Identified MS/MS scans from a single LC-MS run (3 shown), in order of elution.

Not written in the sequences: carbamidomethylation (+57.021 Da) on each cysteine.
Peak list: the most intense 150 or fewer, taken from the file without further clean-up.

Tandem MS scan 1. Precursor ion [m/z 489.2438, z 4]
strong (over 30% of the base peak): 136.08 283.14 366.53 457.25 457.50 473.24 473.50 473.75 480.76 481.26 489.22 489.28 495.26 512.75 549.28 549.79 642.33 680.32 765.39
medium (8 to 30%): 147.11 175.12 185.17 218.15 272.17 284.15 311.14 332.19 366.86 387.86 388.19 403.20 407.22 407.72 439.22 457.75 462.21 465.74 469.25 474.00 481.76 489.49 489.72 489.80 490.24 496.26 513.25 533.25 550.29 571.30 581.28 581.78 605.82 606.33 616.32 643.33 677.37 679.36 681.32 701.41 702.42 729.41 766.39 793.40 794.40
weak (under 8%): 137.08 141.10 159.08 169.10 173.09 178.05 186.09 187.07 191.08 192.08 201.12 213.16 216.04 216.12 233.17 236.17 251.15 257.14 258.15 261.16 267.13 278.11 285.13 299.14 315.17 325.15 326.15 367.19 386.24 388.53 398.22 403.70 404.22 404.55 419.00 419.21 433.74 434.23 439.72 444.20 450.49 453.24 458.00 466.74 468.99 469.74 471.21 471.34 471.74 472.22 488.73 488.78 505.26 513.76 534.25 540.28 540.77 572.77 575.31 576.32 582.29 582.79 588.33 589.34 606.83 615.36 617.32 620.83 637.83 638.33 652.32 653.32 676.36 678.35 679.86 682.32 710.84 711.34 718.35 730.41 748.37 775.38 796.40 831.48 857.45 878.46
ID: RAM[Oxidation]SAFLHFSQSM[Oxidation]RPR
Assignment confidence: 0.99
Assignments: y1 (175.12), y2 (272.17), y4 (575.31), y7²⁺ (439.22), y8²⁺ (512.75), y9²⁺ (581.28), y9³⁺ (387.86), y10²⁺ (637.83), b4 (462.21), b5 (533.25), b5²⁺ (267.13), b6 (680.32), b7 (793.40), b8²⁺ (465.74), y7-CH4SO²⁺ (407.22), y8-CH4SO²⁺ (480.76), y9-CH4SO²⁺ (549.28), y9-NH3²⁺ (572.77), y10-CH4SO²⁺ (605.82), b4-CH4SO (398.22), b4-H2O (444.20), b6-CH4SO (616.32), b7-CH4SO (729.41), a5 (505.26), a6 (652.32), p-CH4SO⁴⁺ (473.24), y9³⁺ iso1 (388.19), y9³⁺ iso2 (388.53), y7-CH4SO²⁺ iso1 (407.72), y7²⁺ iso1 (439.72), p-CH4SO⁴⁺ iso1 (473.50), p-CH4SO⁴⁺ iso2 (473.75), p-CH4SO⁴⁺ iso3 (474.00), y8-CH4SO²⁺ iso1 (481.26), y8-CH4SO²⁺ iso2 (481.76), y8²⁺ iso1 (513.25), y8²⁺ iso2 (513.76), b5 iso1 (534.25), y9-CH4SO²⁺ iso1 (549.79), y9-CH4SO²⁺ iso2 (550.29), y9²⁺ iso1 (581.78), y9²⁺ iso2 (582.29), y9²⁺ iso3 (582.79), y10-CH4SO²⁺ iso1 (606.33), y10-CH4SO²⁺ iso2 (606.83), b6-CH4SO iso1 (617.32), y10²⁺ iso1 (638.33), a6 iso1 (653.32), b6 iso1 (681.32), b7-CH4SO iso1 (730.41), b7 iso1 (794.40)

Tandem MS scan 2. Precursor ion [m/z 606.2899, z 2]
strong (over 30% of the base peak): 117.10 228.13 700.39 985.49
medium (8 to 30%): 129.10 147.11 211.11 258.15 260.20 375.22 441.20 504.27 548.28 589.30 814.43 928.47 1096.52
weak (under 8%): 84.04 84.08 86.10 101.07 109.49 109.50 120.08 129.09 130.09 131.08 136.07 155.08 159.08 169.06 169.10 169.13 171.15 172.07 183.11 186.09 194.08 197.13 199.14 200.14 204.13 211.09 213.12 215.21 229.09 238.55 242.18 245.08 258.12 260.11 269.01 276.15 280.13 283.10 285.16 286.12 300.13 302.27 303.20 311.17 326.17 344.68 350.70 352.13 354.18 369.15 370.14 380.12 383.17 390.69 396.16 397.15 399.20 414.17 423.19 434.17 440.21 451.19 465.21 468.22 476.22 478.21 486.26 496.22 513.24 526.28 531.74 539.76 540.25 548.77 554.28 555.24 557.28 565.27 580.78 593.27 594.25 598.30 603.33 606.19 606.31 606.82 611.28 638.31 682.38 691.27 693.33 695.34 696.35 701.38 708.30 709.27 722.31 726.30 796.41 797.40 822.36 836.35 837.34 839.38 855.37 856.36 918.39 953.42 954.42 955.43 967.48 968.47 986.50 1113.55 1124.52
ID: SAVVCGYGDVGK
Assignment confidence: 0.90
Assignments: y1 (147.11), y2 (204.13), y3 (303.20), y6 (638.31), y7 (695.34), y8 (855.37), b2 (159.08), b3 (258.15), y1-H2O (129.10), y1-NH3 (130.09), a2 (131.08), Imm-K-NH3 (84.08), Imm-Y (136.07), y8 iso1 (856.36)
Apparently also in the isolation window: VQGNNPVEDLK (2+), giving b2 (228.13), y2 (260.20), b3 (285.16), y3 (375.22), b4 (399.20), y4 (504.27), y6 (700.39), y7 (814.43), y8 (928.47), y9 (985.49)

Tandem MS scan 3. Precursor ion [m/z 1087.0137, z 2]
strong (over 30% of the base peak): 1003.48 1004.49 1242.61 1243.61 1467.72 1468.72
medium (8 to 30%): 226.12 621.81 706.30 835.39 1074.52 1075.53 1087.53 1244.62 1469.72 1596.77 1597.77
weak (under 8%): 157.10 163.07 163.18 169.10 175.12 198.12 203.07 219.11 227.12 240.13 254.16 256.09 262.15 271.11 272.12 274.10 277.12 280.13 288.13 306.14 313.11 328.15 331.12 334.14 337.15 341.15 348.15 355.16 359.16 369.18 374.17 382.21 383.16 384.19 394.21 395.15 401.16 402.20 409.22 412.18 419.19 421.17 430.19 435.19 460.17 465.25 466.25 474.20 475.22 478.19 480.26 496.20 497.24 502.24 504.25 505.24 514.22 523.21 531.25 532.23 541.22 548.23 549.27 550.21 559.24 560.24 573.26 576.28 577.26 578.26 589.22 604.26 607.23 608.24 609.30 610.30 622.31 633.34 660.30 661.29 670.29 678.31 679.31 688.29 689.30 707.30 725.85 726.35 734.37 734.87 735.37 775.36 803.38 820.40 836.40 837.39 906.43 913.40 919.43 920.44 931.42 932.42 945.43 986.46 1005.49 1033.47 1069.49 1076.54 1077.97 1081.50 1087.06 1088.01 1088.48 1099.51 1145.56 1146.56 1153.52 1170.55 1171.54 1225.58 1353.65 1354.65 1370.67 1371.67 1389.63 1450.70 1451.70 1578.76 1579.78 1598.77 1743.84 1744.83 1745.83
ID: GVDSAFEPQPAAPAPEEAFSR
Assignment confidence: 0.99
Assignments: y1 (175.12), y2 (262.15), y3 (409.22), y4 (480.26), y5 (609.30), y7 (835.39), y8 (906.43), y9 (1003.48), y10 (1074.52), y11 (1145.56), y12 (1242.61), y12²⁺ (621.81), y13 (1370.67), y14 (1467.72), y14²⁺ (734.37), y15 (1596.77), y16 (1743.84), b2 (157.10), b3 (272.12), b4 (359.16), b5 (430.19), b6 (577.26), b7 (706.30), b9 (931.42), b11 (1099.51), b12 (1170.55), y9-NH3 (986.46), y12-NH3 (1225.58), y13-NH3 (1353.65), y14-NH3 (1450.70), y14-NH3²⁺ (725.85), y15-H2O (1578.76), b4-H2O (341.15), b5-H2O (412.18), b7-H2O (688.29), b9-H2O (913.40), b11-H2O (1081.50), b12-NH3 (1153.52), a5 (402.20), a6 (549.27), a7 (678.31), int PA (169.10), int PQ-CO (198.12), int DS (203.07), int AF (219.11), int PQ (226.12), int PAA (240.13), int DSA-H2O (256.09), int DSA (274.10), int FE (277.12), int SAF-H2O (288.13), int SAF (306.14), int EPQ-H2O (337.15), int AFE (348.15), int EPQ (355.16), int FEP (374.17), int DSAF (421.17), int SAFE (435.19), int PQPAA (465.25), int PQ iso1 (227.12), int PQPAA iso1 (466.25), b6 iso1 (578.26), y12²⁺ iso1 (622.31), a7 iso1 (679.31), b7-H2O iso1 (689.30), b7 iso1 (707.30), y14-NH3²⁺ iso1 (726.35), y14²⁺ iso1 (734.87), y14²⁺ iso2 (735.37), y7 iso1 (836.40), y7 iso2 (837.39), b9 iso1 (932.42), y9 iso1 (1004.49), y9 iso2 (1005.49), y10 iso1 (1075.53), y11 iso1 (1146.56), b12 iso1 (1171.54), y12 iso1 (1243.61), y12 iso2 (1244.62), y13-NH3 iso1 (1354.65), y13 iso1 (1371.67), y14-NH3 iso1 (1451.70), y14 iso1 (1468.72), y14 iso2 (1469.72), y15 iso1 (1597.77), y15 iso2 (1598.77), y16 iso1 (1744.83), y16 iso2 (1745.83)

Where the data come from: Sample origin: Ectocarpus siliculosus. Sample conditions: strain: Ec32; material: histones from isolated nuclei; extract: acid-extracted histones, SDS-PAGE gel band, protease digest. The protease here was trypsin. Acquisition: HCD on Q Exactive HF-X.